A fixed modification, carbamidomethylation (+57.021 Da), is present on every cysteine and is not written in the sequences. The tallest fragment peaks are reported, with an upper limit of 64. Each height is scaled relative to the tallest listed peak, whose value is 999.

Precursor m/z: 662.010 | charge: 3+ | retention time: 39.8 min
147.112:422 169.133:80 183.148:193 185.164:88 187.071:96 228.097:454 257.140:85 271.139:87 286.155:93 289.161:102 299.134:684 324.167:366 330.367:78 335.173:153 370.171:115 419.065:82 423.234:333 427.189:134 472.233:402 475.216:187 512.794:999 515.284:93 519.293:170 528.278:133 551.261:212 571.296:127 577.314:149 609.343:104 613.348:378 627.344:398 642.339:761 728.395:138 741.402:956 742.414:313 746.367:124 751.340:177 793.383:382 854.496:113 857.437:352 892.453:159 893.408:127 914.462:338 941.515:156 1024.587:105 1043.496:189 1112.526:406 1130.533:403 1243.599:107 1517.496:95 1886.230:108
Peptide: ERELVTEGESIVAVHGMK
Conf.: confident, 99%
Mods: none
Calculated monoisotopic mass: 1983.0095 Da
Matched intensity: 47%
Bonds covered: 14 of 17
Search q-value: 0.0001
From protein: Pyruvate kinase (TGGT1_256760, A0A125YPV3)
Residues: 498-515
Protein's organism: Toxoplasma gondii
Observed mass: 1983.008 Da
Order taken from the database: E1-R2, E3-L4, G16-M17
Peak assignments: y7+ = 741.402; y6+ = 642.339; y1+ = 147.112; b10-H2O+ = 1112.526; b10+ = 1130.533; y4+ = 472.233; b5+ = 627.344; b7+ = 857.437; b8+ = 914.462; b9+ = 1043.496; y9+ = 941.515; y3+ = 335.173; b6+ = 728.395; b4+ = 528.278; y5+ = 571.296; y8+ = 854.496; b11+ = 1243.599; b5-H2O+ = 609.343; int EG = 187.071; b2+ = 286.155

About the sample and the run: Organism: Toxoplasma gondii GT1. Toxoplasma gondii tachyzoites with the rhoptry kinase RON13 knocked down were compared with parental parasites. RON4 was immunoprecipitated and analysed by mass spectrometry to study the RON complex. The study aims to show how RON13 affects phosphorylation and invasion. The enzyme used for digestion was trypsin. The data come from Q Exactive Plus.